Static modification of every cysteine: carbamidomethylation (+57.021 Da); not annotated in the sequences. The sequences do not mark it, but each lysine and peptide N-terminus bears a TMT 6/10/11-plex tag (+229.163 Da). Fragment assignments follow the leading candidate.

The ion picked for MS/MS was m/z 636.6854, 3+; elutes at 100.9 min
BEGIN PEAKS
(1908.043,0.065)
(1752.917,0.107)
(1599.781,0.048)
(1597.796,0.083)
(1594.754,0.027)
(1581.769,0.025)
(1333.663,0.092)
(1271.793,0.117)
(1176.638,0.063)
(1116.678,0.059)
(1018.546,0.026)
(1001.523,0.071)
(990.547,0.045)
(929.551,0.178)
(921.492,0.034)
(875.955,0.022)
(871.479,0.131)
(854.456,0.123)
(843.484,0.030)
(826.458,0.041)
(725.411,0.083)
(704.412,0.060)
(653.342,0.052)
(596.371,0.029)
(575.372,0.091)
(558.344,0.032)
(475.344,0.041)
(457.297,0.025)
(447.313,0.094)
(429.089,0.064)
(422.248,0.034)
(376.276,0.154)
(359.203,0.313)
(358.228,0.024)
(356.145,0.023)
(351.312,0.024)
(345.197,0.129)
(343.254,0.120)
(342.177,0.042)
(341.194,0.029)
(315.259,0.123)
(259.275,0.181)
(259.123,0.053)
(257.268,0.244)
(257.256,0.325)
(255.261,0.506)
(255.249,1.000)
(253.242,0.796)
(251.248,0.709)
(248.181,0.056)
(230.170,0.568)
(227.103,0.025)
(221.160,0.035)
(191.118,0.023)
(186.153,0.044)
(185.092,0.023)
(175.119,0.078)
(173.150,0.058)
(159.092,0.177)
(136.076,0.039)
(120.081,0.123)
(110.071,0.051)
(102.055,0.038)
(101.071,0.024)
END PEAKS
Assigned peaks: 376.28 y1; 447.31 y2; 575.37 y3; 704.41 y4; 343.25 b1; 457.30 b2; 871.48 b5; 1018.55 b6; 1333.66 b8; 558.34 y3-NH3; 596.37 b3-NH3; 725.41 b4-NH3; 854.46 b5-NH3; 1001.52 b6-NH3; 315.26 a1; 843.48 a5; 1908.04 precursor; 101.07 immonium Q; 102.06 immonium E; 120.08 immonium F; 159.09 immonium W; 230.17 tag ion
Sequence: INREEFWEQAK
Match confidence: 0.99
Modifications: only the fixed ones | Monoisotopic mass: 1907.0307 Da | Explained intensity: 28% | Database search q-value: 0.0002 | Measured neutral mass: 1907.034 Da | Order not shown by the fragments: R3-E5

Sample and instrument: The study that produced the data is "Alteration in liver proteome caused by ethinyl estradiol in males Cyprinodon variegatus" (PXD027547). Origin (species): Cyprinodon variegatus. The sample: run type: fraction series; material: liver; sex: male; TMT mix: 5 ethinyl estradiol 100 ng/L pools and 5 solvent control (DMSO) pools; time: 7 days exposure. Digested with trypsin. For these measurements the instrument was LTQ Orbitrap Elite.